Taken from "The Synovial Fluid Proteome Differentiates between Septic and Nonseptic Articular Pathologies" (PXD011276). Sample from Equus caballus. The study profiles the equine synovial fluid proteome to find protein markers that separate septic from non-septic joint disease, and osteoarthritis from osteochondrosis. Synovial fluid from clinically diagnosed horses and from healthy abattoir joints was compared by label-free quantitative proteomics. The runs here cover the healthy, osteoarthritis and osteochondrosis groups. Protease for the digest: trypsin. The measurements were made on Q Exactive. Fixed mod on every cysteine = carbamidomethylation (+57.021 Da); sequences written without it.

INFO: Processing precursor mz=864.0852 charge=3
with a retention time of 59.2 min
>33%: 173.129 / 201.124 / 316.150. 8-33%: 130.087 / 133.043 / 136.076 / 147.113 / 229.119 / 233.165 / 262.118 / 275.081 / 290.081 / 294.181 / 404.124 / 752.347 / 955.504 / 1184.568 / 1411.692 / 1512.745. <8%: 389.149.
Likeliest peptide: SLDLFNCEVTNLNDYRENVFK, 90%
PTMs: only the fixed ones
Elemental formula: C113H172N30O38S
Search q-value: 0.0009
Protein: Acidic leucine-rich nuclear phosphoprotein 32 family member (ANP32A, A0A3Q2HNB9)
Protein positions: 278-298
Observed mass: 2589.234 Da
Residues whose order the peaks leave open: S1-L2, L4-V9, N11-L12, N13-D14, Y15-V19
Identified fragments:
ion	m/z
a2+	173.129
b3+	316.150
b2+	201.124
Imm-Y	136.076
y2+	294.181
y1+	147.113
internal-LD	229.119
internal-NC	275.081
y1-NH3+	130.087
y7+	955.504
y12+	1512.745
internal-NCE	404.124
internal-CE	290.081
internal-FN	262.118
y9+	1184.568
y11+	1411.692
Imm-C(cam)	133.043
internal-CEV	389.149